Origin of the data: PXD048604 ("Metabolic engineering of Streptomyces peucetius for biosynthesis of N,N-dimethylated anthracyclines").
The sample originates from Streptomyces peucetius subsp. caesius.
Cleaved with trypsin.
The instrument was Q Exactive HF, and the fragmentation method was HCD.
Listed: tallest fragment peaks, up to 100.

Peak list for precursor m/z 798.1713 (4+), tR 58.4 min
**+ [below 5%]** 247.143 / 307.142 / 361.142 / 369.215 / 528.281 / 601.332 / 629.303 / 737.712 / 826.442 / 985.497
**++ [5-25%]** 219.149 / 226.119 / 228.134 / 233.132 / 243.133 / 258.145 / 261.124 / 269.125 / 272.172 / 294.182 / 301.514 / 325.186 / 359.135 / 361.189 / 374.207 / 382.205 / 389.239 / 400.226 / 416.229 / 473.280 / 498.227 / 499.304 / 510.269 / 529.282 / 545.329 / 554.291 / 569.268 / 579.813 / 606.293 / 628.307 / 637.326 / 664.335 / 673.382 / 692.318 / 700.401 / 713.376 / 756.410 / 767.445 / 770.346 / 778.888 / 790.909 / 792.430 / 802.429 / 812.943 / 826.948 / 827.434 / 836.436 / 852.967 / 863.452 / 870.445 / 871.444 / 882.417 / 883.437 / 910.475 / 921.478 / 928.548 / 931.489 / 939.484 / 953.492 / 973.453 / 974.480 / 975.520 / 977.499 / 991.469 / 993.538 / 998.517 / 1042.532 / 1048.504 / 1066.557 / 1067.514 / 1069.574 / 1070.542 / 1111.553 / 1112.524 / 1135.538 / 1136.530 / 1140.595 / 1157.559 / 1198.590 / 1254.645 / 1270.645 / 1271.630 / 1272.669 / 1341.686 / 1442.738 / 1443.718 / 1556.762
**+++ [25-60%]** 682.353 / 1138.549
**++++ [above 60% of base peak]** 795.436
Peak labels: y3 at 389.239, y5 at 545.329, y6 at 673.382, y7 at 802.429, y8 at 939.484, y9 at 1070.542, y10 at 1157.559, y11 at 1270.645, y12 at 1341.686, y13 at 1442.738, y14 at 1556.762, y14^2+ at 778.888, y17^2+ at 921.478, y18^2+ at 985.497, y20^2+ at 1042.532, y24^2+ at 1254.645, b4 at 498.227, b5 at 569.268, b6 at 682.353, b7 at 795.436, b9 at 993.538, y2-H2O at 258.145, y15-H2O^2+ at 826.442, y22-H2O^2+ at 1140.595, b2-NH3 at 269.125, b6-H2O at 664.335, b9-H2O at 975.520, a7 at 767.445, int(LN) at 228.134, int(LE) at 243.133, int(PTLG) at 369.215, int(PTLGGQ) at 554.291
First choice: ERPDALLPTLGGQTALNTAISMHEQGVLEK (99%)
Elemental formula: C137H229N39O46S; Mass error: +1.9 ppm; Intensity explained: 45%; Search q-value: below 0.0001; From protein: Carbamoyl phosphate synthase large chain (carB, A0ABY6I2E7); Measured neutral mass: 3188.656 Da